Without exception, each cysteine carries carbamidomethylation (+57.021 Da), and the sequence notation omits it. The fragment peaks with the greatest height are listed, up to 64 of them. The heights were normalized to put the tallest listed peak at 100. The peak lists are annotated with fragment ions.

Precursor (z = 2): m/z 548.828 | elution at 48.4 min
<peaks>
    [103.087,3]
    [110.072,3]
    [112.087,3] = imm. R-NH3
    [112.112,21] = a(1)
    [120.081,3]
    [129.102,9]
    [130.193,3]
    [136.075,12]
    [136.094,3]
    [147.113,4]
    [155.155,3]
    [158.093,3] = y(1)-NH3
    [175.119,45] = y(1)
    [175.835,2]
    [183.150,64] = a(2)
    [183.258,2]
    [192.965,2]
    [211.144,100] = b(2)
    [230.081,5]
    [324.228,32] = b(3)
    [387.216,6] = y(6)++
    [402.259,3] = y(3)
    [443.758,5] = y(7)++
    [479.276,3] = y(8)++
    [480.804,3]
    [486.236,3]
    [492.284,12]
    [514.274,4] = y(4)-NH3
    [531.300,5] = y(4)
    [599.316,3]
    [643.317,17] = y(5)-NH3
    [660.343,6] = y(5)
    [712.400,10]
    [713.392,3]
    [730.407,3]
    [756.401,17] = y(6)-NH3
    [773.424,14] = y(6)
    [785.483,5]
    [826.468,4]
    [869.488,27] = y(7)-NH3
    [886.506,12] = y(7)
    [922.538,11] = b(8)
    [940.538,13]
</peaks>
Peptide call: (+26.02)-IALLEEARR
Confidence: highly likely, 85%
PTMs: an acetaldehyde adduct on the N-terminus; Monoisotopic mass: 1095.6400 Da; Share of listed intensity explained: 78%; Bond coverage: 7 of 8; Protein match: Ezrin (EZR, P15311); Protein's organism: Homo sapiens; Neutral mass: 1095.641 Da; Order not fixed by the main ion series: A7-R8

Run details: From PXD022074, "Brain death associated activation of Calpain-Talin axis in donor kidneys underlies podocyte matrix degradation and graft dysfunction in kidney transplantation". Sample origin: Homo sapiens. Sample conditions: run type: fraction series; material: kidney cortex biopsy, pooled; fraction: gel slice 10. Digest: trypsin. Instrument = Q Exactive HF.